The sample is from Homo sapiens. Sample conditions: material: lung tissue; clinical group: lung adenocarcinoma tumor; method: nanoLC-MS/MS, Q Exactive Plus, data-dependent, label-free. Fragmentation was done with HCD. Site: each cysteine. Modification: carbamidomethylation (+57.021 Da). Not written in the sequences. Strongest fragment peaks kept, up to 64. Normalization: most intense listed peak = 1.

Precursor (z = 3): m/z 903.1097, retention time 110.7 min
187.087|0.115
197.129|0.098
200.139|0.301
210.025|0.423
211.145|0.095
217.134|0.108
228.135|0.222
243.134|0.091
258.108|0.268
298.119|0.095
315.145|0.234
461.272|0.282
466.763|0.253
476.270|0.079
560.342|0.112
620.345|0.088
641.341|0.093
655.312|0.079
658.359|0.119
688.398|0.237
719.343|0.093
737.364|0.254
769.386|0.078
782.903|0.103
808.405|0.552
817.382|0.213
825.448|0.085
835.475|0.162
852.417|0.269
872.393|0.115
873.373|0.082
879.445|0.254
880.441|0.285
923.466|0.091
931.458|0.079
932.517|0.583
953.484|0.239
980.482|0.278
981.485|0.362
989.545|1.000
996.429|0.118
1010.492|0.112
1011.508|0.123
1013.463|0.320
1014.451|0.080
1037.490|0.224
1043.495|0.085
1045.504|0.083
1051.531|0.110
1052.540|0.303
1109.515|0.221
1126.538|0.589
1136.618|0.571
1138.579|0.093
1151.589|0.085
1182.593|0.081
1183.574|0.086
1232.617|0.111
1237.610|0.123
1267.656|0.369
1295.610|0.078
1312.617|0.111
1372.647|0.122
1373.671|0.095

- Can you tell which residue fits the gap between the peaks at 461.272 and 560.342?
  Delta = 99.070; match: valine (V) (residue mass 99.068).

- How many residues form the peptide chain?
  Its length is 25 residues.

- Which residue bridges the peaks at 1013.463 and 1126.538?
  For a gap of 113.075, the match is leucine or isoleucine (L/I), with residue mass 113.084.

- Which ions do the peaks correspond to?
  y4 = 461.27, y5 = 560.34, y7 = 688.40, y8 = 835.48, y9 = 932.52, y9^2 = 466.76, y10 = 989.55, y11 = 1136.62, y12 = 1267.66, b2 = 228.14, b10 = 1013.46, b11 = 1126.54, b12 = 1312.62, b10-NH3 = 996.43, b11-NH3 = 1109.52, b12-NH3 = 1295.61, a2 = 200.14, int(WQ) = 315.15

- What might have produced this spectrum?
  NLGQDADEGILWQMFGPFGAVTNVK
Certainty: 99%